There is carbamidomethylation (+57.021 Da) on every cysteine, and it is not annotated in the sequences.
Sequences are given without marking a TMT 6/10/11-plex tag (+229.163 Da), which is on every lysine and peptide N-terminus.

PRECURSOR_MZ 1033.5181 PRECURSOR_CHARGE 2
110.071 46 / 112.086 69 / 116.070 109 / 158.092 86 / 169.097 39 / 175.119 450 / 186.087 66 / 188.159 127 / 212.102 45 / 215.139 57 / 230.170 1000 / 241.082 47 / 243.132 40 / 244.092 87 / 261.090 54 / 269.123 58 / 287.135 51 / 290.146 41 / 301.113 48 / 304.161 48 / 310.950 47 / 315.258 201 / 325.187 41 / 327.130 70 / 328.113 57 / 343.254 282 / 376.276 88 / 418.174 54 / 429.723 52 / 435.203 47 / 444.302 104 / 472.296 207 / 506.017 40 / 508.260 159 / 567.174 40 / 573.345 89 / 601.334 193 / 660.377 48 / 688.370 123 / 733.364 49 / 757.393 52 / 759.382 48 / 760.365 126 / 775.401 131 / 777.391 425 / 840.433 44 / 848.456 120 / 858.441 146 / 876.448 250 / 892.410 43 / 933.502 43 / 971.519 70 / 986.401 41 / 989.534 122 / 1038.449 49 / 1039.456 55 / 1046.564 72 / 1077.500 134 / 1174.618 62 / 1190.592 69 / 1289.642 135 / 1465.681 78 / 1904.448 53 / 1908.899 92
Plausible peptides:
#1 LEESSTIGQDQTLMER | secure
Intensity explained: 78%
Backbone bonds with an ion: 13 of 15
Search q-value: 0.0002
Protein match: SRSF protein kinase 1 (SRPK1, Q96SB4)
Protein's organism: Homo sapiens
Fragment assignments:
Imm-R-NH3 112.086
y1-NH3 158.092
y1 175.119
internal GQ 186.087
internal TI 215.139
intact tag 230.170
internal QD 244.092
internal ME 261.090
y2-NH3 287.135
internal GQD 301.113
y2 304.161
a1 315.258
b1 343.254
y3-NH3 418.174
y3 435.203
a2 444.302
b2 472.296
a3 573.345
b3 601.334
a4 660.377
b4 688.370
b5-H2O 757.393
y6-H2O 759.382
y6-NH3 760.365
b5 775.401
y6 777.391
a6 848.456
b6-H2O 858.441
b6 876.448
y7 892.410
b7-H2O 971.519
b7 989.534
b8 1046.564
y9 1077.500
b9 1174.618
y10 1190.592
b10 1289.642
y13 1465.681

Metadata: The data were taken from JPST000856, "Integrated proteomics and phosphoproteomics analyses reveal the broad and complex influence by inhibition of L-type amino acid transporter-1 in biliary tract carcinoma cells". The sample originates from Homo sapiens. Sample details: strain: KKU-213; material: biliary tract cancer cells; extract: whole proteome. Protease for the digest: trypsin. Recorded on Q Exactive.